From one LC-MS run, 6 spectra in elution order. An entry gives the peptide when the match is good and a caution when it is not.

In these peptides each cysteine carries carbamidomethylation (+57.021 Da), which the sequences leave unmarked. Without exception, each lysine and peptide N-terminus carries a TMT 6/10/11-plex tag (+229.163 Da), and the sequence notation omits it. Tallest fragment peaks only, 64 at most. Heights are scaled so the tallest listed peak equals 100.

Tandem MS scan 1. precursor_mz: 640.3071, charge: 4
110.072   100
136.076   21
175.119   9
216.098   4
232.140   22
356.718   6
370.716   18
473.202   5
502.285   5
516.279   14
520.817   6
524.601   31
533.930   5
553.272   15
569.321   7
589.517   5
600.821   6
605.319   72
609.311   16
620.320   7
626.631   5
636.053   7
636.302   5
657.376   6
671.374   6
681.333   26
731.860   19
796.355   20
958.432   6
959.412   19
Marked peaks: y(1)+ +R = 175.119, y(4)+ +YSQ = 553.272, y(5)+ +Q = 681.333, y(6)+ +N(deam) = 796.355, y(7)+ +Y = 959.412, b(5)++ = 370.716, b(8)++ +PGH = 516.279, b(10)++ +EG = 609.311, b(13)++ +STG = 731.860, b(14)+++ +H = 533.930, b(16)+++ +YN(deam) = 626.631, p-NH3++++ = 636.053, internal SQ = 216.098, imm. H = 110.072, imm. Y = 136.076, p-NH3++++ isotope = 636.302
Putative IDs: {"RPGAEPGHEGSTGHYN(deam)QYSQR": "85%"}

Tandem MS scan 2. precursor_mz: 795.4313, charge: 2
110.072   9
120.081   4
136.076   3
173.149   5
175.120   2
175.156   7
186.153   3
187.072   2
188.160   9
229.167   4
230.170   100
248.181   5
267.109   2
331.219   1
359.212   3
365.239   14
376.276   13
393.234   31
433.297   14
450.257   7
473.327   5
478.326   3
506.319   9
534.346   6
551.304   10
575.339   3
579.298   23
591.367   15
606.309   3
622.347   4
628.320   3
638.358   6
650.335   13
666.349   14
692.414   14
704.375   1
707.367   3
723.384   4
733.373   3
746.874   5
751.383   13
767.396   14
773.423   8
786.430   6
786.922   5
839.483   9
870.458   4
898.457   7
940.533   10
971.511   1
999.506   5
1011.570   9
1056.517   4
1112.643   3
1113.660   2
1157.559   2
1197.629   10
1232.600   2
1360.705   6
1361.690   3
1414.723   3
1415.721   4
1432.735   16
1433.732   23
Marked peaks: y(1)+ +K = 376.276, y(2)+ +G = 433.297, y(3)+ +T = 534.346, y(4)+ +G = 591.367, y(5)+ +T = 692.414, y(6)+ +F = 839.483, y(7)+ +T = 940.533, y(8)+ +A = 1011.570, y(10)+ +GE = 1197.629, b(1)+ +Y = 393.234, b(2)+ +G = 450.257, b(3)+ +E = 579.298, b(4)+ +A = 650.335, b(5)+ +T = 751.383, b(6)+ +F = 898.457, b(7)+ +T = 999.506, b(8)+ +G = 1056.517, b(9)+ +T = 1157.559, b(5)-H2O+ = 733.373, a(1)+ = 365.239, a(3)+ = 551.304, a(5)+ = 723.384, a(6)+ = 870.458, a(7)+ = 971.511, p-H2O++ = 786.430, p-NH3++ = 786.922, internal GE = 187.072, imm. F = 120.081, imm. Y = 136.076, whole tag = 230.170
Putative IDs: {"YGEATFTGTGK": "99%"}

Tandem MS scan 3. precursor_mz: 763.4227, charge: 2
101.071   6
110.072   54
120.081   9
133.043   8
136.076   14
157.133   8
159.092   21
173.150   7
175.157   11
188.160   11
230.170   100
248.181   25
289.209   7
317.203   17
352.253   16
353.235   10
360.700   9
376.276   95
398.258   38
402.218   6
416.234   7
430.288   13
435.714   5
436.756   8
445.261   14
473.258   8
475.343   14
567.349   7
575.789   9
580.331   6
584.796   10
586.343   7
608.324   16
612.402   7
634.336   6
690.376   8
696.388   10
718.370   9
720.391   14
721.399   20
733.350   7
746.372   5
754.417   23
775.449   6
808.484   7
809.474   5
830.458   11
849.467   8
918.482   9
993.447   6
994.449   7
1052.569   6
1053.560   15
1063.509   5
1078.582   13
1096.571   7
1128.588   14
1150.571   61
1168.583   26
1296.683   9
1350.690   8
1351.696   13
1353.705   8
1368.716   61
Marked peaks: y(1)+ +K = 376.276, y(5)+ = 830.458, y(7)+ +HE = 1096.571, b(1)+ +S = 317.203, b(2)+ +L = 430.288, b(3)+ +H = 567.349, b(4)+ +E = 696.388, b(5)+ +L = 809.474, b(8)+ +FGD(na) = 1150.571, b(8)++ = 575.789, a(1)+ = 289.209, p-H2O++ = 754.417, imm. H = 110.072, imm. F = 120.081, whole tag = 230.170
Putative IDs: {"SLHELFGDK with a sodium ion in place of a proton (+21.982 Da); the site is not settled": "90%"}

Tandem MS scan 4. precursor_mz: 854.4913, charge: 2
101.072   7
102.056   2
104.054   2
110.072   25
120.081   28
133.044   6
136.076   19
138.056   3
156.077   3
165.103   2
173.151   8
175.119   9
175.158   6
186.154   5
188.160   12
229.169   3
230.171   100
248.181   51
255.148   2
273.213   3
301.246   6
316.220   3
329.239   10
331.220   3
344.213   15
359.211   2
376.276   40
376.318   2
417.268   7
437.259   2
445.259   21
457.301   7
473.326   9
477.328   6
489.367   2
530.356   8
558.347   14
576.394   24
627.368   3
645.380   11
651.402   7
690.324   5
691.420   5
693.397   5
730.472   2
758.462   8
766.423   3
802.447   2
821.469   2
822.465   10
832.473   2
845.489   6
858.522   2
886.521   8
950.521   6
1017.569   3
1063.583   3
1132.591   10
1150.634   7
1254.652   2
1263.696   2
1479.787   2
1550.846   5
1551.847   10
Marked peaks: y(1)+ +K = 376.276, y(2)+ +L = 489.367, y(3)+ +S = 576.394, y(4)+ +N(deam) = 691.420, y(5)+ +M = 822.465, y(6)+ +Q = 950.521, y(8)+ +SL = 1150.634, b(1)+ +N = 344.213, b(2)+ +T = 445.259, b(3)+ +L = 558.347, b(4)+ +S = 645.380, b(5)+ +L = 758.462, b(6)+ +Q = 886.521, b(7)+ +M = 1017.569, b(8)+ +N(deam) = 1132.591, b(4)-H2O+ = 627.368, a(1)+ = 316.220, a(2)+ = 417.268, a(3)+ = 530.356, a(5)+ = 730.472, a(6)+ = 858.522, p-H2O++ = 845.489, imm. Q = 101.072, imm. M = 104.054, whole tag = 230.171
Putative IDs: {"NTLSLQMN(deam)SLK": "99%"}

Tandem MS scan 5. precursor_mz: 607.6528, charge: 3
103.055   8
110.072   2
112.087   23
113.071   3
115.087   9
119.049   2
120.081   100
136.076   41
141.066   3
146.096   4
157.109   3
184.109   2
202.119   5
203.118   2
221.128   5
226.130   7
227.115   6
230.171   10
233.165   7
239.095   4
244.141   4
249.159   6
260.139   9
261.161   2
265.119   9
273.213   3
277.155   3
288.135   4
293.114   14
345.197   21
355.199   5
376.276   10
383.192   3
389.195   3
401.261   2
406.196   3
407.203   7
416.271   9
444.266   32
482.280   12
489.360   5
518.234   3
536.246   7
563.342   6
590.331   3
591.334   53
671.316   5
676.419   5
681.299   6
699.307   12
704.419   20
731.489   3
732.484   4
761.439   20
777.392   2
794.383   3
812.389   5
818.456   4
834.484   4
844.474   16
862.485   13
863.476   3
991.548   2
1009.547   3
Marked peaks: y(2)+ +S(-h2o)R = 244.141, y(3)+ +Y = 407.203, y(4)+ +E = 536.246, y(5)+ +Y = 699.307, y(6)+ +L = 812.389, b(1)+ +D = 345.197, b(2)+ +V = 444.266, b(3)+ +F = 591.334, b(4)+ +L = 704.419, b(5)+ +G = 761.439, b(6)+ +T = 862.485, b(7)+ +F = 1009.547, y(1)-H2O+ = 157.109, y(2)-H2O+ = 226.130, y(2)-NH3+ = 227.115, y(3)-H2O+ = 389.195, y(4)-H2O+ = 518.234, y(5)-H2O+ = 681.299, y(6)-H2O+ = 794.383, b(6)-H2O+ = 844.474, b(7)-H2O+ = 991.548, a(2)+ = 416.271, a(3)+ = 563.342, a(4)+ = 676.419, internal FL-CO = 233.165, internal LY-CO = 249.159, internal FL = 261.161, internal YE-CO = 265.119, internal LY = 277.155, internal YE = 293.114, internal LYE = 406.196, imm. R-NH3 = 112.087, imm. F = 120.081, imm. Y = 136.076, whole tag = 230.171
Putative IDs: {"DVFLGTFLYEYS(-h2o)R": "80%"}

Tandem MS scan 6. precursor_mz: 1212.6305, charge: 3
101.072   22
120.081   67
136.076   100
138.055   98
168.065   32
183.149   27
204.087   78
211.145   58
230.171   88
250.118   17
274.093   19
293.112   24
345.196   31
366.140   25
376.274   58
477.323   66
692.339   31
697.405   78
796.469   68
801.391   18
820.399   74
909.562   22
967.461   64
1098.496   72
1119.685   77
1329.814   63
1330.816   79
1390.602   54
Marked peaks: y(1)+ +K = 376.274, y(2)+ +T = 477.323, y(4)+ +GY = 697.405, y(5)+ +V = 796.469, y(6)+ +L = 909.562, b(1)+ +D = 345.196, imm. Q = 101.072, imm. F = 120.081, imm. Y = 136.076, whole tag = 230.171
Putative IDs: {"DFADRFMYEYSINYGQAPLTLLVGYTK isolated at M+2": "50%", "DFADRFMYEYSIN(deam)YGQAPLTLLVGYTK isolated at M+1": "5%"}
A deamidated peptide is hard to tell from a heavier isotope of the unmodified one.

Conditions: Sample organism: Felis catus. Experimental condition: material: serum. Proteins were cut into peptides with trypsin. Spectra were acquired on Q Exactive.